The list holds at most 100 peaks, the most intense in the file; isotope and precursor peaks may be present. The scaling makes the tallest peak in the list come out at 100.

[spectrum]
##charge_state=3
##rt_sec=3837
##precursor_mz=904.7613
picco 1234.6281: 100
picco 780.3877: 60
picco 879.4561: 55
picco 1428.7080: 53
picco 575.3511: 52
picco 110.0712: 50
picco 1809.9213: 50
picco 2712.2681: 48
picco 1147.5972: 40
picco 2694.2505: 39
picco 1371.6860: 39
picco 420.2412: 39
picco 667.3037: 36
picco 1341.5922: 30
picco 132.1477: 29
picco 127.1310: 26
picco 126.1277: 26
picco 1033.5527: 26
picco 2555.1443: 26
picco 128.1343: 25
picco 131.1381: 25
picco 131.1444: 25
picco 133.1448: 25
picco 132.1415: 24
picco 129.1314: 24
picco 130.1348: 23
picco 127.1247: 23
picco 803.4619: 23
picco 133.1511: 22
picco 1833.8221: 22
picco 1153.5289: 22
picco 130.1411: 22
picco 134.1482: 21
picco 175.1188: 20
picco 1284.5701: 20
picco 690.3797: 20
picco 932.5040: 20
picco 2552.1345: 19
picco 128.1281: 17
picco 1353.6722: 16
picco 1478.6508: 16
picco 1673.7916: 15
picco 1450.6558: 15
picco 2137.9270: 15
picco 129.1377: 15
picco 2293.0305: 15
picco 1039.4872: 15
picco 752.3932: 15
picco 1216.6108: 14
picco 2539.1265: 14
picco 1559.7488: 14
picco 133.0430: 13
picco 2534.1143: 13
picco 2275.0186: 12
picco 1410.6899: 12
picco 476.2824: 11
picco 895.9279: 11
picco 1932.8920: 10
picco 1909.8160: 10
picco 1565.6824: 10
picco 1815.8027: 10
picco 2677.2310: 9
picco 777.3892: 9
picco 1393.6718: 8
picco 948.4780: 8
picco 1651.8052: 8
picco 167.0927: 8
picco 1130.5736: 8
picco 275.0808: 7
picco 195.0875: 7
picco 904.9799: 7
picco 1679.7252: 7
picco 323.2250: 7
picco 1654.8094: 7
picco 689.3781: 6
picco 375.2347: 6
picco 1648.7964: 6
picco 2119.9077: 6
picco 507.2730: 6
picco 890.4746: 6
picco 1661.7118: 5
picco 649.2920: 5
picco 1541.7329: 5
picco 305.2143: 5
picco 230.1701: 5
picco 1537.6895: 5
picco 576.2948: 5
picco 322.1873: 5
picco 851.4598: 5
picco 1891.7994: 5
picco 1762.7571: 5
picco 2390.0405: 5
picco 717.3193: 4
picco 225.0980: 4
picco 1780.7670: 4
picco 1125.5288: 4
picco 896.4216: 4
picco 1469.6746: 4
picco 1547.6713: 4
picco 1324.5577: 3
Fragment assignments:
y(1): 175.1188
y(3): 375.2347
y(4): 476.2824
y(5): 575.3511
y(6): 690.3797
y(7): 803.4619
y(8): 932.5040
y(9): 1033.5527
y(10): 1147.5972
y(11): 1234.6281
y(12): 1371.6860
y(13): 1428.7080
y(14): 1559.7488
y(15): 1673.7916
y(16): 1833.8221
y(17): 1932.8920
y(20): 2293.0305
b(1): 420.2412
b(2): 507.2730
b(3): 667.3037
b(4): 780.3877
b(5): 879.4561
b(6): 1039.4872
b(7): 1153.5289
b(8): 1284.5701
b(9): 1341.5922
b(10): 1478.6508
b(11): 1565.6824
b(12): 1679.7252
b(13): 1780.7670
b(14): 1909.8160
b(16): 2137.9270
y(10)-17: 1130.5736
y(11)-18: 1216.6108
y(12)-18: 1353.6722
y(13)-18: 1410.6899
y(14)-18: 1541.7329
y(16)-18: 1815.8027
y(20)-18: 2275.0186
b(3)-18: 649.2920
b(9)-17: 1324.5577
b(11)-18: 1547.6713
b(12)-18: 1661.7118
b(13)-18: 1762.7571
b(14)-18: 1891.7994
b(16)-18: 2119.9077
a(4): 752.3932
a(5): 851.4598
a(7): 1125.5288
a(10): 1450.6558
a(11): 1537.6895
precursor: 2712.2681
internal GH-28: 167.0927
internal GH: 195.0875
internal HS: 225.0980
internal C(cam)N: 275.0808
imm. H: 110.0712
imm. C(cam): 133.0430
intact tag: 305.2143
tag reporter: 126.1277
tag reporter: 127.1247
tag reporter: 127.1310
tag reporter: 128.1281
tag reporter: 128.1343
tag reporter: 129.1314
tag reporter: 129.1377
tag reporter: 130.1348
tag reporter: 130.1411
tag reporter: 131.1381
tag reporter: 131.1444
tag reporter: 132.1415
tag reporter: 132.1477
tag reporter: 133.1448
tag reporter: 133.1511
tag reporter: 134.1482
Peptide call: (tmtpro)-N(deam)SC(cam)IVC(cam)NMGHSNTEIDVTSLR
Posterior probability: 99%
Modifications: a TMTpro tag on the N-terminus, deamidation on N1, carbamidomethylation on C3 and carbamidomethylation on C6
Calculated monoisotopic mass: 2711.2638 Da
Mass error: -0.6 ppm
Matched intensity: 84%
Backbone bonds with an ion: 19 of 20
Protein match: S-adenosylhomocysteine hydrolase-like protein 1 (Ahcyl1, B5DFN2)
Protein's organism: Rattus norvegicus
Observed mass: 2711.262 Da
Residues the ladder does not order: S19-L20

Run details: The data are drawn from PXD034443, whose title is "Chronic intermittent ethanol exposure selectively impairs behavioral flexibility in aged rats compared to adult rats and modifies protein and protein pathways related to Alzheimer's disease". The sample material stems from Rattus norvegicus. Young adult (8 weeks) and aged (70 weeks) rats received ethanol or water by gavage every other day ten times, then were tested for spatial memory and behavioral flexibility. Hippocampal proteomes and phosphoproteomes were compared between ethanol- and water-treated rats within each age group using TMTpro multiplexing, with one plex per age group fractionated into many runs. Sample details: material: hippocampus; time: young adult (8 weeks old at start); tmt mix: ethanol gavage and water gavage rats; fraction: 17. Proteolysis was carried out with trypsin. The instrument used was Q Exactive HF.